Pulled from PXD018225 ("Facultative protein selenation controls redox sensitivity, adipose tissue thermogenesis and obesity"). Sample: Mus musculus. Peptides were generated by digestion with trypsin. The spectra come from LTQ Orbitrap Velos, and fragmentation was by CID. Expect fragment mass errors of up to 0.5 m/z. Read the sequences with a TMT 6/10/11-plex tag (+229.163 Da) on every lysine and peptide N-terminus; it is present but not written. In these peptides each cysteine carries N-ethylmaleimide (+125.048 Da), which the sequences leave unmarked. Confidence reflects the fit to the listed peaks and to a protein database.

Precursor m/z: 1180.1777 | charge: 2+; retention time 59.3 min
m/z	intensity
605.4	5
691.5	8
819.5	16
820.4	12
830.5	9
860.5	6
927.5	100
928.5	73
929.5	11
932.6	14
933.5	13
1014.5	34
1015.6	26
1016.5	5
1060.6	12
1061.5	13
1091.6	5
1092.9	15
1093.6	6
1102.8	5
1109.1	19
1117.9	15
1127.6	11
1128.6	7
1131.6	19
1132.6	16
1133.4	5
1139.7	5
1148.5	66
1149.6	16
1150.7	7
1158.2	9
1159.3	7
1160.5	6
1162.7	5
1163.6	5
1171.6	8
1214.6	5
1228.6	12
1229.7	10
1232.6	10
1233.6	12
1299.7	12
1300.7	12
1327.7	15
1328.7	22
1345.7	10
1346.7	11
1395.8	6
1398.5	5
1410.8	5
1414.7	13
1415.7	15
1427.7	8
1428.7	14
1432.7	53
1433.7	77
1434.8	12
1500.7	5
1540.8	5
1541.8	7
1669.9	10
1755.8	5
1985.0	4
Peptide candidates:
1) FQSVQIQATLSPPQQTK (prob. 99%)
Mods: only the fixed ones
Elemental formula: C100[13C]8H177N25[15N]2O31
Calculated mass: 2358.3313 Da
Matched intensity: 56%
Backbone bonds with an ion: 10 of 16
Source protein: ATP-dependent RNA helicase DHX29 (Dhx29, Q6PGC1)
Protein's organism: Mus musculus
Neutral mass: 2358.341 Da
Residues the ladder does not order: F1-V4, P13-Q14, Q15-K17
Peak annotations:
- 605.4: y_3+
- 830.5: y_5+
- 927.5: y_6+
- 1014.5: y_7+
- 1127.6: y_8+
- 1228.6: y_9+
- 1299.7: y_10+
- 1427.7: y_11+
- 1540.8: y_12+
- 691.5: b_4+
- 819.5: b_5+
- 932.6: b_6+
- 1060.6: b_7+
- 1131.6: b_8+
- 1232.6: b_9+
- 1345.7: b_10+
- 1432.7: b_11+
- 1410.8: y_11-NH3+
- 1214.6: b_9-H2O+
- 1327.7: b_10-H2O+
- 1328.7: b_10-NH3+
- 1415.7: b_11-NH3+
- 928.5: y_6+ isotope
- 1015.6: y_7+ isotope
- 1128.6: y_8+ isotope
- 1132.6: b_8+ isotope
- 1229.7: y_9+ isotope
- 1300.7: y_10+ isotope
- 1346.7: b_10+ isotope